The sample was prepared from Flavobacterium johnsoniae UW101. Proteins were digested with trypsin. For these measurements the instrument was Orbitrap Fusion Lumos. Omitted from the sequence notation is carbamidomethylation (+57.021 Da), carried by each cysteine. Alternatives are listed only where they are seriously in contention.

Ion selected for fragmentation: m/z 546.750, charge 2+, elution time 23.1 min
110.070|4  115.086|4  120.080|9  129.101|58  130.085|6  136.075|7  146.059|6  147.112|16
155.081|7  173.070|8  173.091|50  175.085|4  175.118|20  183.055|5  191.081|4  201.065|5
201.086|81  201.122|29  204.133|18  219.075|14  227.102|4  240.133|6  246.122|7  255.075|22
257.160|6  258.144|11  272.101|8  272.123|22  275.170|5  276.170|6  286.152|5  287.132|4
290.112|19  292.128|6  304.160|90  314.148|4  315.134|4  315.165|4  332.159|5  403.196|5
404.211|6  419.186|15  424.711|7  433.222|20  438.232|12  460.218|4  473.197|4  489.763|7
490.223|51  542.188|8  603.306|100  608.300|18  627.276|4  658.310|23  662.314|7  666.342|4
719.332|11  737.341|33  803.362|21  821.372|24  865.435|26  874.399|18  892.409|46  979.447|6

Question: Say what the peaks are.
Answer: a2+ = 173.091, y1+ = 175.118, b2+ = 201.086, b3+ = 272.123, y2-H2O+ = 286.152, y2-NH3+ = 287.132, internal AW[Dioxidation] = 290.112, y2+ = 304.160, internal W[Dioxidation]I = 332.159, internal AW[Dioxidation]I = 403.196, y3+ = 419.186, y4-NH3+ = 473.197, y4+ = 490.223, y5+ = 603.306, y6-H2O+ = 803.362, y6+ = 821.372, y7-H2O+ = 874.399, y7+ = 892.409

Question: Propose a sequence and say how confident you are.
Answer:
1) AEAW[Dioxidation]IADER, 0.90

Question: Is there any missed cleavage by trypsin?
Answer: Missed sites: 0.

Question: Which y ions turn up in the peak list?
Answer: y1, y2, y3, y4, y5, y6 and y7.

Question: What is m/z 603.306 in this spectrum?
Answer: The peak at m/z 603.306 is y5+: the last 5 residues (IADER), charge 1+.

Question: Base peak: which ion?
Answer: m/z 603.306: y5+, the last 5 residues (IADER), charge 1+.